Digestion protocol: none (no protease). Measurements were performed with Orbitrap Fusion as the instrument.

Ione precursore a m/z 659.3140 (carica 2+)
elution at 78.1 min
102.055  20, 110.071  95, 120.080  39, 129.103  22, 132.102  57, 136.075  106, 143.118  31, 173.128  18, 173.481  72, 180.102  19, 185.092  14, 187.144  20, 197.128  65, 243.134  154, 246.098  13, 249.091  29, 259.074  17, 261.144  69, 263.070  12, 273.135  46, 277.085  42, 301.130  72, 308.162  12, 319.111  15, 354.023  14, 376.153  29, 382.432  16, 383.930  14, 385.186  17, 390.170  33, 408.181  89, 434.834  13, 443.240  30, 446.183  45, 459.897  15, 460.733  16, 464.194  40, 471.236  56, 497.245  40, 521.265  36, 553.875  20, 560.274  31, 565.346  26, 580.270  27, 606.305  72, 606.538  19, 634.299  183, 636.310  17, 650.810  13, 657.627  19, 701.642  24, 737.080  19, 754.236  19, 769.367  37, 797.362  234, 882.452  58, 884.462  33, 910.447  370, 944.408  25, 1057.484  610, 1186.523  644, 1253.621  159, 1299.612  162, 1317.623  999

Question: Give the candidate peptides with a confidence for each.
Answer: {"GLYHYYIM(+15.99)EL": "confident"}

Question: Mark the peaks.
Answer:
132.102 y_1
261.144 y_2
408.181 y_3
521.265 y_4
471.236 b_4
634.299 b_5
797.362 b_6
910.447 b_7
1057.484 b_8
1186.523 b_9
243.134 y_2-H2O
390.170 y_3-H2O
143.118 a_2
443.240 a_4
606.305 a_5
769.367 a_6
882.452 a_7
1317.623 p
249.091 internal M(+15.99)E-CO
259.074 internal M(+15.99)E-H2O
273.135 internal YH-CO
277.085 internal M(+15.99)E
301.130 internal YH
464.194 internal YHY
102.055 imm. E
110.071 imm. H
136.075 imm. Y

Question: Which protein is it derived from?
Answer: Ceramide synthase 5 (CERS5, Q8N5B7), residues 186 to 195.

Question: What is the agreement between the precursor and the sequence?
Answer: Calculation gives m/z 659.3128, hence an error of +1.8 ppm.

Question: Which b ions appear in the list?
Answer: b4, b5, b6, b7, b8 and b9.

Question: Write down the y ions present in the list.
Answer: y1, y2, y3 and y4.